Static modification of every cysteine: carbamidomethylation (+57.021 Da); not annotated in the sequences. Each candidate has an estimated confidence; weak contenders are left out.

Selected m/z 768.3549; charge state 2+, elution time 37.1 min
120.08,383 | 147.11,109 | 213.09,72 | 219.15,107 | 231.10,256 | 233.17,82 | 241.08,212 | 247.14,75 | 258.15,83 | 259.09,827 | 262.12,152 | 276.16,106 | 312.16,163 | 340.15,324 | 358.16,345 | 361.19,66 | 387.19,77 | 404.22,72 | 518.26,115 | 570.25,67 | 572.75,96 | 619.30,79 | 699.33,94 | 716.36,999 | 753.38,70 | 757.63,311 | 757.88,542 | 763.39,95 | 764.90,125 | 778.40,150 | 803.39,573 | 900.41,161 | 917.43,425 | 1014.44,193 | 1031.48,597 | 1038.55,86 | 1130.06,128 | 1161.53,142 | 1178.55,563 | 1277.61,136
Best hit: EEVFNNSPTNQEK - near certain
Modified residues: none
Formula: C64H98N18O26
Calculated monoisotopic mass: 1534.6900 Da
Cleavages seen: 10 of 12
Protein match: Probable methyltransferase-like protein 25 (METTL25, Q8N6Q8)
Residues: 259-271
Species: Homo sapiens
Stretches of unproven order: P8-T9
Ions assigned:
120.08,383 Imm-F | 147.11,109 y1 | 213.09,72 ? | 219.15,107 internal-VF-CO | 231.10,256 a2 | 233.17,82 ? | 241.08,212 b2-H2O | 247.14,75 internal-VF | 258.15,83 y2-H2O | 259.09,827 b2 | 262.12,152 internal-FN | 276.16,106 y2 | 312.16,163 ? | 340.15,324 b3-H2O | 358.16,345 b3 | 361.19,66 internal-VFN | 387.19,77 y3-NH3 | 404.22,72 y3 | 518.26,115 y4 | 570.25,67 internal-PTNQE | 572.75,96 ? | 619.30,79 ? | 699.33,94 y6-NH3 | 716.36,999 y6 | 753.38,70 ? | 757.63,311 ? | 757.88,542 ? | 763.39,95 ? | 764.90,125 ? | 778.40,150 ? | 803.39,573 y7 | 900.41,161 y8-NH3 | 917.43,425 y8 | 1014.44,193 y9-NH3 | 1031.48,597 y9 | 1038.55,86 ? | 1130.06,128 ? | 1161.53,142 y10-NH3 | 1178.55,563 y10 | 1277.61,136 y11

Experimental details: The material is from Homo sapiens. How were the ions fragmented? By HCD.